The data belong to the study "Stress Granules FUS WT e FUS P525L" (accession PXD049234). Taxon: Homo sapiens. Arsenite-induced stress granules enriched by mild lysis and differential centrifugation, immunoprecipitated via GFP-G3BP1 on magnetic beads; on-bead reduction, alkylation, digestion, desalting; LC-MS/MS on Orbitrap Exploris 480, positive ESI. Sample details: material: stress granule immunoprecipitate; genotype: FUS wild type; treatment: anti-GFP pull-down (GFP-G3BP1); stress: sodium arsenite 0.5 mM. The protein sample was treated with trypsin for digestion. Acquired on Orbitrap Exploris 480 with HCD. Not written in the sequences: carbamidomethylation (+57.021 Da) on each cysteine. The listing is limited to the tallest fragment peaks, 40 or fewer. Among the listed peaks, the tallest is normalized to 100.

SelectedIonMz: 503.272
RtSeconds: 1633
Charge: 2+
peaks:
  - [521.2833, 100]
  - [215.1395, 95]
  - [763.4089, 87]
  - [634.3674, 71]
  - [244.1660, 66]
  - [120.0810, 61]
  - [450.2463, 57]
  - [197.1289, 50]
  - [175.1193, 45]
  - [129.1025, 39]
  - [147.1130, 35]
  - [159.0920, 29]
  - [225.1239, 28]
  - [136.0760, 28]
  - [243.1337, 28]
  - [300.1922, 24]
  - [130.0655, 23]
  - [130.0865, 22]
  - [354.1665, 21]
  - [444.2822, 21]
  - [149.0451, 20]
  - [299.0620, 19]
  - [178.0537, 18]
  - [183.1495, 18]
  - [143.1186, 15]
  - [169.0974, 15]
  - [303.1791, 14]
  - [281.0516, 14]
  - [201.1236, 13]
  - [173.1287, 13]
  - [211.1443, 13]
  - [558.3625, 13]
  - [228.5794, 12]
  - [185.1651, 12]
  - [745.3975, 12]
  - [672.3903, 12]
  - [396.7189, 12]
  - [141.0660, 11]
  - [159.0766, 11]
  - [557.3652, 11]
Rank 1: ELELAFQR
Match confidence: high
Could also be: none
Mods: none
Theoretical neutral mass: 1004.5291 Da
Matched intensity: 51%
Cleavages seen: 6 of 7
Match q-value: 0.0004
Protein match: Ankyrin repeat domain-containing protein 26 (ANKRD26, Q9UPS8)
Peak identities:
y1: 175.1193
y2: 303.1791
y3: 450.2463
y4: 521.2833
y5: 634.3674
y6: 763.4089
b2: 243.1337
y6-H2O: 745.3975
b2-H2O: 225.1239
b3-H2O: 354.1665
a2: 215.1395
imm. F: 120.0810